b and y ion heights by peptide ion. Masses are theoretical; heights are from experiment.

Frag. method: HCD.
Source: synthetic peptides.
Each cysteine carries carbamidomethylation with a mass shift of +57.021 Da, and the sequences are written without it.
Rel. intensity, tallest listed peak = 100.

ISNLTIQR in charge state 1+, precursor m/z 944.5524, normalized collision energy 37
175.119  100 [y_1] / 303.178  26 [y_2] / 315.166  95 [b_3] / 428.250  24 [b_4] / 517.309  16 [y_4] / 529.298  36 [b_5]

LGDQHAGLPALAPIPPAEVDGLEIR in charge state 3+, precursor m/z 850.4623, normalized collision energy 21
175.119  1 [y_1] / 288.203  1 [y_2] / 414.198  1 [b_4] / 417.246  1 [y_3] / 445.230  1 [b_9 2+] / 480.749  3 [b_10 2+] /
537.291  6 [b_11 2+] / 549.793  1 [y_10 2+] / 572.809  22 [b_12 2+] / 587.351  1 [y_5] / 598.320  100 [y_11 2+] / 621.336  21 [b_13 2+] /
654.862  1 [y_12 2+] / 677.878  19 [b_14 2+] / 702.378  1 [y_6] / 703.388  19 [y_13 2+] / 726.404  3 [b_15 2+] / 738.906  4 [y_14 2+] /
774.930  1 [b_16 2+] / 792.400  4 [b_8] / 795.448  1 [y_15 2+] / 801.446  1 [y_7] / 810.449  1 [b_17 2+] / 874.970  1 [b_18 2+] /
879.493  1 [y_17 2+] / 889.453  1 [b_9] / 924.504  1 [b_19 2+] / 930.489  1 [y_8] / 960.490  2 [b_10] / 982.018  1 [b_20 2+] /
1001.526  1 [y_9] / 1010.529  1 [b_21 2+] / 1073.574  4 [b_11] / 1098.579  4 [y_10] / 1144.611  20 [b_12] / 1195.632  32 [y_11] /
1241.664  1 [b_13] / 1308.716  1 [y_12] / 1354.748  16 [b_14] / 1405.769  7 [y_13] / 1476.806  1 [y_14]

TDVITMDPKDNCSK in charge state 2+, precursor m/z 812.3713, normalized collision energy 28
217.082  19 [b_2] / 316.150  88 [b_3] / 429.234  21 [b_4] / 508.218  11 [y_4] / 530.282  9 [b_5] / 598.258  25 [y_10 2+] /
623.245  10 [y_5] / 654.800  38 [y_11 2+] / 704.334  36 [y_12 2+] / 761.847  8 [y_13 2+] / 776.349  15 [b_7] / 848.393  100 [y_7] /
963.420  33 [y_8] / 1094.460  30 [y_9] / 1116.524  10 [b_10] / 1195.508  68 [y_10] / 1308.592  20 [y_11]

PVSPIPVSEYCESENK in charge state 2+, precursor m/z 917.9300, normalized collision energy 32
147.113  7 [y_1] / 197.128  47 [b_2] / 261.156  9 [y_2] / 284.160  67 [b_3] / 381.213  15 [b_4] / 477.230  8 [y_4] /
494.297  24 [b_5] / 606.273  5 [y_5] / 671.285  21 [y_11 2+] / 766.304  9 [y_6] / 929.367  10 [y_7] / 1058.410  4 [y_8] /
1145.442  28 [y_9] / 1244.510  9 [y_10] / 1341.563  100 [y_11] / 1454.647  5 [y_12] / 1551.700  15 [y_13] / 1638.732  7 [y_14]

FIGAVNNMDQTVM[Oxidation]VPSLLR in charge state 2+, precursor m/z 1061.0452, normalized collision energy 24
175.119  8 [y_1] / 261.160  3 [b_2] / 288.203  5 [y_2] / 318.181  5 [b_3] / 389.218  12 [b_4] / 401.287  2 [y_3] /
488.287  9 [b_5] / 488.319  2 [y_4] / 585.372  100 [y_5] / 602.330  5 [b_6] / 684.440  19 [y_6] / 716.373  3 [b_7] /
817.405  6 [y_14 2+] / 831.476  27 [y_7] / 847.413  6 [b_8] / 866.940  4 [y_15 2+] / 902.458  2 [y_16 2+] / 930.544  12 [y_8] /
930.969  16 [y_17 2+] / 962.440  5 [b_9] / 987.511  2 [y_18 2+] / 1031.592  18 [y_9] / 1090.499  4 [b_10] / 1159.650  11 [y_10] /
1191.546  3 [b_11] / 1274.677  21 [y_11] / 1290.615  4 [b_12] / 1405.718  11 [y_12] / 1437.650  6 [b_13] / 1519.761  13 [y_13] /
1536.719  17 [b_14] / 1633.804  25 [y_14] / 1732.872  5 [y_15] / 1833.887  1 [b_17] / 1860.931  3 [y_17] / 1946.971  2 [b_18]